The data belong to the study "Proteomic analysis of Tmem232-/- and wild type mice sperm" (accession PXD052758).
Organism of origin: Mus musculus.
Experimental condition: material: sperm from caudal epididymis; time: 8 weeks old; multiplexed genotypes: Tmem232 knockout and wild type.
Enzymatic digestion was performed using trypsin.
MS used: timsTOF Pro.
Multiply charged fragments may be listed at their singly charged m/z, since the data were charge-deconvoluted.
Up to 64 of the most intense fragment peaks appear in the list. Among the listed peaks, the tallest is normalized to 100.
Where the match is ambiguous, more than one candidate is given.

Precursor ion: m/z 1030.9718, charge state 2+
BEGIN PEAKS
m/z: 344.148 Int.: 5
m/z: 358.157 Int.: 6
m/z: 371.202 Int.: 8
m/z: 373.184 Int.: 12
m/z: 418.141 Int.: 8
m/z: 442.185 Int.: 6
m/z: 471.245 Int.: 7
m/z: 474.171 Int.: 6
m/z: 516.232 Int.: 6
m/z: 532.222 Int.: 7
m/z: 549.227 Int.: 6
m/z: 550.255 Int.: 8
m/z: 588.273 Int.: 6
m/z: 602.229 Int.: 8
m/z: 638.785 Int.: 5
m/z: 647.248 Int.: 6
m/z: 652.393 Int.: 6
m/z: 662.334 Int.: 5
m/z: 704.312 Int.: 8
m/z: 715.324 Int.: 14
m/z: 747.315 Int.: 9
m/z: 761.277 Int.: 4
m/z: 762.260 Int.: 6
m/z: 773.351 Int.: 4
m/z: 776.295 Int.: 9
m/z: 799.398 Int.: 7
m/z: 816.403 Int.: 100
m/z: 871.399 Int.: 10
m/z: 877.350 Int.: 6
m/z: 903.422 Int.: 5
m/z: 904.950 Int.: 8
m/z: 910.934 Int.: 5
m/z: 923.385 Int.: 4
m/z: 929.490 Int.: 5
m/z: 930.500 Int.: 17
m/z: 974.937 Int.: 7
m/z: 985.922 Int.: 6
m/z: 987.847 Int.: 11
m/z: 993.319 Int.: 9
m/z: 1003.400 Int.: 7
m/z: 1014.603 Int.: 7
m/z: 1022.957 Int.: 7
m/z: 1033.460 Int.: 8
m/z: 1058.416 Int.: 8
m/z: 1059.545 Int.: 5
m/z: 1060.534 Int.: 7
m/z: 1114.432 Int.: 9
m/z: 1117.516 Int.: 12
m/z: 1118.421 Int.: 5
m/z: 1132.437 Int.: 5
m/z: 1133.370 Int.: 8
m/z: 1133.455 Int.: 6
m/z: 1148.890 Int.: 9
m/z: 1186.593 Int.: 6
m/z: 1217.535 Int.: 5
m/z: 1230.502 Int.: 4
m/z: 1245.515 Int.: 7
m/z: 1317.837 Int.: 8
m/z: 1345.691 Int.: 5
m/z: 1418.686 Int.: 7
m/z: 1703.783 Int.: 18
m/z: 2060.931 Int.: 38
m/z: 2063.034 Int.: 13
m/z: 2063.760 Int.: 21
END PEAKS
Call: LEDIDEC[+57.0215]QELPGLC[+57.0215]QGGK, probability 0.90
Error: +4.8 ppm
Explained intensity: 43%
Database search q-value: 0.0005
Protein: Fibrillin-1 (Fbn1, Q61554)
Protein positions: 1606-1623
Peptide ends: one end was not made by the enzyme
Interpreted peaks:
| m/z | ion |
|---|---|
| 662.334 | y6 |
| 816.403 | y8 +PG |
| 929.490 | y9 +L |
| 1186.593 | y11 +QE |
| 1703.783 | y15 |
| 358.157 | b3 +LED |
| 471.245 | b4 +I |
| 715.324 | b6 +DE |
| 1003.400 | b8 +C[+57.0215]Q |
| 1132.437 | b9 +E |
| 1245.515 | b10 +L |
| 371.202 | y4-H2O |
| 532.222 | y5-NH3 |
| 1114.432 | b9-H2O |
| 1217.535 | a10 |
| 2060.931 | precursor |
| 344.148 | DID internal |
| 418.141 | EC[+57.0215]Q internal |